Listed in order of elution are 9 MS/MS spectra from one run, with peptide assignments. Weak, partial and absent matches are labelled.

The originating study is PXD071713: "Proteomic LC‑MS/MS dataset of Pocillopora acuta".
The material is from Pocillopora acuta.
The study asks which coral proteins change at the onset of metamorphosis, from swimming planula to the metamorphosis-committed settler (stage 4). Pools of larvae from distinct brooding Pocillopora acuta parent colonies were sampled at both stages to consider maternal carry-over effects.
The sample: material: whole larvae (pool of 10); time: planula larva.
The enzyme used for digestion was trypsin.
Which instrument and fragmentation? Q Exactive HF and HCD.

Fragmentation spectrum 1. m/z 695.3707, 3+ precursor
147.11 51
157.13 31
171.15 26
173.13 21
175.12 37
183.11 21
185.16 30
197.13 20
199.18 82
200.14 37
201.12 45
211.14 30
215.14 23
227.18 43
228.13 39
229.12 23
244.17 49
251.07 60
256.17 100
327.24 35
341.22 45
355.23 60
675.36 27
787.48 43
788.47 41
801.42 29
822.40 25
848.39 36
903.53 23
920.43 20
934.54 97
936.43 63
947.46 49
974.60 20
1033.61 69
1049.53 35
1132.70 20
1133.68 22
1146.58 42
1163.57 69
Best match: LADHQDPAVYASVILSEKK
Reliability: moderate
Matched peaks:
| m/z | ion |
|---|---|
| 147.11 | y1 |
| 848.39 | b8 |
| 947.46 | b9 |
| 157.13 | a2 |

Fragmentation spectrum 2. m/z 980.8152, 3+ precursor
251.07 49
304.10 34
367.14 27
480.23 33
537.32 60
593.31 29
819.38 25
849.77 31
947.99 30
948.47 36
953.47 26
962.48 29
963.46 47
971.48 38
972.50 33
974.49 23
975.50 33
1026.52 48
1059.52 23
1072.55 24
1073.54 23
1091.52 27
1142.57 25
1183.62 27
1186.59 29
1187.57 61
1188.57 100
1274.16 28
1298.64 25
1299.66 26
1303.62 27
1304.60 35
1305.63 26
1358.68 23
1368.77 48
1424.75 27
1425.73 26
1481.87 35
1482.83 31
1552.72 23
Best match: no peptide assigned

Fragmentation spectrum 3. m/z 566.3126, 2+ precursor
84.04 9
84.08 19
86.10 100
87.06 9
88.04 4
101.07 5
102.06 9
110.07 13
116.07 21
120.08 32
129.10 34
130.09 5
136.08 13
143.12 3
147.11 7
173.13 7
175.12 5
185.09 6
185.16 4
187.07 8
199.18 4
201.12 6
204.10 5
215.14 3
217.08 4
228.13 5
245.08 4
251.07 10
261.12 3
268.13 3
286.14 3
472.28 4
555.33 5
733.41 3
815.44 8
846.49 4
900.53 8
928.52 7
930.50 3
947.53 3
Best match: SPTISPNFLR
Reliability: weak
Matched peaks:
| m/z | ion |
|---|---|
| 175.12 | y1 |
| 733.41 | y6 |
| 846.49 | y7 |
| 947.53 | y8 |
| 185.09 | b2 |
| 286.14 | b3 |
| 930.50 | y8-NH3 |
| 268.13 | b3-H2O |
| 173.13 | IS-CO internal |
| 201.12 | IS internal |
| 215.14 | TI internal |
| 86.10 | imm(L/I) |
| 87.06 | imm(N) |
| 120.08 | imm(F) |

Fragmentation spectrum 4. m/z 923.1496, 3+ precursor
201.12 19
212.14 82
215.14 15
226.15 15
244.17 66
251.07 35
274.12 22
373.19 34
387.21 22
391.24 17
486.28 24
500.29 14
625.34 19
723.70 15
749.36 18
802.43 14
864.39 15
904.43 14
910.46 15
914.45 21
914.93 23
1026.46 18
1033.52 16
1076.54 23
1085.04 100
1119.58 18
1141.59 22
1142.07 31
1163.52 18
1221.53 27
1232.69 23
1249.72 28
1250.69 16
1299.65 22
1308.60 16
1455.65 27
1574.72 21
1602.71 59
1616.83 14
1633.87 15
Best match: AVCVLLPNNSPVKGVIHFEQVGDTCK
Reliability: weak
Matched peaks:
| m/z | ion |
|---|---|
| 1026.46 | y9 |
| 1163.52 | y10 |
| 1085.04 | y20²⁺ |
| 1141.59 | y21²⁺ |
| 274.12 | b3 |
| 373.19 | b4 |
| 486.28 | b5 |
| 1076.54 | y20-NH3²⁺ |
Probable second peptide in the scan: NRYLSDDELDSFFPK/2 at m/z 923.44, with y2 244.17, y3 391.24, y5 625.34, b6 749.36, b7 864.39, b12 1455.65, b13 1602.71

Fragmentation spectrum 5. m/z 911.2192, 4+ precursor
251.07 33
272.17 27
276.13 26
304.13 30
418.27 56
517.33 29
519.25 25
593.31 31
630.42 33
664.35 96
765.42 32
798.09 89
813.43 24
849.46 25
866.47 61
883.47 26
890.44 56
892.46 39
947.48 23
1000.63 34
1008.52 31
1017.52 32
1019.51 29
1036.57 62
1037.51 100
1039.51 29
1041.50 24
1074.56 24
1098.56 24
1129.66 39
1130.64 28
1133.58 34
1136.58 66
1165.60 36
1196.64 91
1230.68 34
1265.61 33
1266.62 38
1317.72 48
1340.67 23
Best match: NGNKVVVKPFPPGQYASYSLSNEEGLTTFIEQK
Reliability: weak
Matched peaks:
| m/z | ion |
|---|---|
| 765.42 | y6 |
| 866.47 | y7 |
| 1036.57 | y9 |
| 1165.60 | y10 |
| 813.43 | b15²⁺ |
| 892.46 | b17²⁺ |
| 1017.52 | b19²⁺ |
| 1317.72 | b13-NH3 |
| 883.47 | b17-H2O²⁺ |
| 1008.52 | b19-H2O²⁺ |

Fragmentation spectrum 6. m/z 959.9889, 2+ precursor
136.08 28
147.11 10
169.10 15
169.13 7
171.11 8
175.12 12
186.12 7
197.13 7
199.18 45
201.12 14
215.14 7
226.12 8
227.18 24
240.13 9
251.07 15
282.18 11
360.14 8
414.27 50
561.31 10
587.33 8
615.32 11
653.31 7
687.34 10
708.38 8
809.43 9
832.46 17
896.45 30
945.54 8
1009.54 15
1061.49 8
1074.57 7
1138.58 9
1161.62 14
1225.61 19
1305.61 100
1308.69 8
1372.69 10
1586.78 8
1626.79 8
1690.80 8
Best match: unassigned
Some peaks fit a peptide that may have been co-isolated: LISSGSFSEISTFM[Oxidation]PGLK/2 at m/z 958.98, with y1 147.11, b2 227.18, y4 414.27, y6 708.38, y7 809.43, y8 896.45, y9 1009.54, y10 1138.58, y11 1225.61, y12 1372.69, y16 1690.80

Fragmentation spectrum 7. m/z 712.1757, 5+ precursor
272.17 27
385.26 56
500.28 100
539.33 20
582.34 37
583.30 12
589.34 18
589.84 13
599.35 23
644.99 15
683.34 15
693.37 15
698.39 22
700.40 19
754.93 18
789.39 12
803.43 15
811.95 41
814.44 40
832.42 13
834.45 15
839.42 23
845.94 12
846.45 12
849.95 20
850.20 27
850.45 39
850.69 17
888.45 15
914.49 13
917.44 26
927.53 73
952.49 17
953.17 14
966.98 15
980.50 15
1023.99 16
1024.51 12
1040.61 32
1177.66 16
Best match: unidentified

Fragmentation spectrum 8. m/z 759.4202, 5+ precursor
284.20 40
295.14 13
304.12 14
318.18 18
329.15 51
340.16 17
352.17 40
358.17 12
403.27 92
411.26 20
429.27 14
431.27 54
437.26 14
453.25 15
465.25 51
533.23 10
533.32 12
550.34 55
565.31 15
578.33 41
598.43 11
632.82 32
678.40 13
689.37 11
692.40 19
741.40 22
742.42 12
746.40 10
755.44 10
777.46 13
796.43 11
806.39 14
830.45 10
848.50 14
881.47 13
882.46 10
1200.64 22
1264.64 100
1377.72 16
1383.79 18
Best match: not identified

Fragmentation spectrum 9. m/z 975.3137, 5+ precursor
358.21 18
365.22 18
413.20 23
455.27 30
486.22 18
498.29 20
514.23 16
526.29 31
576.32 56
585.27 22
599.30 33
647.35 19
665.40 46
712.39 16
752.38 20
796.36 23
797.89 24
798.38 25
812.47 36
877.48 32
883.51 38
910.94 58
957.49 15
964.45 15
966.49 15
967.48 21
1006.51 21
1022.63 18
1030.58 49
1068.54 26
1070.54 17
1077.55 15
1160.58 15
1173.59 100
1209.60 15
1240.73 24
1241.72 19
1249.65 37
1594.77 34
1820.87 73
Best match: unassigned